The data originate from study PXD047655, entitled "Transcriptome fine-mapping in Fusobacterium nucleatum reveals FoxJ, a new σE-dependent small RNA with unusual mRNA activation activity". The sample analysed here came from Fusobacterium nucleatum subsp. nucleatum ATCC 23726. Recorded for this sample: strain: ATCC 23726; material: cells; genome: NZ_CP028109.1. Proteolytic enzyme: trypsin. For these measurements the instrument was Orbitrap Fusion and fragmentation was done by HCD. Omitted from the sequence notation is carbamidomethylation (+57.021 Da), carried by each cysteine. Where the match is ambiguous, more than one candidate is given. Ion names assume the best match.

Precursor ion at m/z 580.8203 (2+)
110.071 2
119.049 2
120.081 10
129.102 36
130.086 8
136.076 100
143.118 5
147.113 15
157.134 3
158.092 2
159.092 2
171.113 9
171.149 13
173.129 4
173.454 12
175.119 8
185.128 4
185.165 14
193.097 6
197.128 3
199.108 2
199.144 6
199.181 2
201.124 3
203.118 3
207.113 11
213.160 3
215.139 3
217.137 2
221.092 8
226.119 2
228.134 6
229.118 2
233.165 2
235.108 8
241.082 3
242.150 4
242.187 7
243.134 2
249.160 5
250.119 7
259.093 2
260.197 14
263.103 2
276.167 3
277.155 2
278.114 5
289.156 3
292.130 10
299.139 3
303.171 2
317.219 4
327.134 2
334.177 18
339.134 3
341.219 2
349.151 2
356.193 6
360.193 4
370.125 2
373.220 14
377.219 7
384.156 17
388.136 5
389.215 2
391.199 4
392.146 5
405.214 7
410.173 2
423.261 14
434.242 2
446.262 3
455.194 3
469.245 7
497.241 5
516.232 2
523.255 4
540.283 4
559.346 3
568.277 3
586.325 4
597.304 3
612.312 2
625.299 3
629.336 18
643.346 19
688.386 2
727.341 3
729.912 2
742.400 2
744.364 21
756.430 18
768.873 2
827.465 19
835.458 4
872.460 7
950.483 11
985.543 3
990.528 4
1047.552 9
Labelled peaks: y1 at 147.113, y2 at 260.197, y3 at 423.261, y4 at 586.325, y5 at 643.346, y6 at 756.430, y7 at 827.465, y8 at 990.528, y9 at 1047.552, b2 at 171.113, b3 at 334.177, b4 at 405.214, y1-H2O at 129.102, y1-NH3 at 130.086, y2-H2O at 242.187, a2 at 143.118, a4 at 377.219, int. ALG at 242.150, int. GYA at 292.130, int. GYY at 384.156, int. LGYY at 497.241, Imm-Y at 136.076
Assignment: LGYALGYYLK (confident, 99%)
Mass error: -1.5 ppm | Species: Fusobacterium nucleatum | Measured neutral mass: 1159.626 Da | Order taken from the database: none